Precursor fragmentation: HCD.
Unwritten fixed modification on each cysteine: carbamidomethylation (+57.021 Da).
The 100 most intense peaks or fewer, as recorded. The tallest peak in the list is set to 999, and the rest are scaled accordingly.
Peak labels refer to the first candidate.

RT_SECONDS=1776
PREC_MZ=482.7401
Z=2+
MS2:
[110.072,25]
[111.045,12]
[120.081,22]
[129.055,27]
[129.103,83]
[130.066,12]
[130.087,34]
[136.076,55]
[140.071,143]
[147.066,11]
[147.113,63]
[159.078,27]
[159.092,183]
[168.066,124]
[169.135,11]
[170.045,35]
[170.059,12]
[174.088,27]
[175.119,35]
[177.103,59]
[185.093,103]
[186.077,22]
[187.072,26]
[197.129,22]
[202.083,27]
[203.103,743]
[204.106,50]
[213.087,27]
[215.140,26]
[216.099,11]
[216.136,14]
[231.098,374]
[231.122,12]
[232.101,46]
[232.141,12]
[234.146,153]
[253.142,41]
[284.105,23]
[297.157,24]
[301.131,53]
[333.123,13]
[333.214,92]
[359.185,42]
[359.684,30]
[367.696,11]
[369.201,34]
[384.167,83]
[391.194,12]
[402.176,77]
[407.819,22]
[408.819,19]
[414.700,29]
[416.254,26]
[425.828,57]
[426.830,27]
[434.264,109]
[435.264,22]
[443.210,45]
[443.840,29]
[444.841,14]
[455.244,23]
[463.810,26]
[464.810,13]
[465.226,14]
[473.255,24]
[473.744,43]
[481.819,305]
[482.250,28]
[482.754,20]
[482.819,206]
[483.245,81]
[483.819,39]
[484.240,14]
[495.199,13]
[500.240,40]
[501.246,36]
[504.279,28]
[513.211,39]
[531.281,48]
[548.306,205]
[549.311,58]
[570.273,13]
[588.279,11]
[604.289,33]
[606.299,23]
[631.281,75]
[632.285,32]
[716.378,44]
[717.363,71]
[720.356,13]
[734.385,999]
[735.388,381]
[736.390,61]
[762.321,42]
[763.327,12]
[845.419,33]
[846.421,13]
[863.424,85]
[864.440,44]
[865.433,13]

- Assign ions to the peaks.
  147.113	y1
234.146	y2
333.214	y3
434.264	y4
548.306	y5
734.385	y6
367.696	y6^2+
863.424	y7
231.098	b2
129.103	y1-H2O
130.087	y1-NH3
216.136	y2-H2O
416.254	y4-H2O
531.281	y5-NH3
716.378	y6-H2O
717.363	y6-NH3
359.185	y6-NH3^2+
845.419	y7-H2O
213.087	b2-H2O
513.211	b4-H2O
203.103	a2
216.099	int(NT)
301.131	int(WN)
384.167	int(WNT-H2O)
402.176	int(WNT)
501.246	int(WNTV)
159.092	imm(W)
204.106	a2 M+1
232.101	b2 M+1
359.684	y6-NH3^2+ M+1
435.264	y4 M+1
549.311	y5 M+1
735.388	y6 M+1
736.390	y6 M+2
846.421	y7-H2O M+1

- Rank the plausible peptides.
  - TEWNTVSK (confident, 99%)

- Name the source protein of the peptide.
  Lysophosphatidic acid receptor 1 (LPAR1, Q92633), residues 43 to 50.

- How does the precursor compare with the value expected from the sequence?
  The mass error is -0.5 ppm, as the calculated m/z is 482.7404.

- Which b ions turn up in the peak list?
  b2.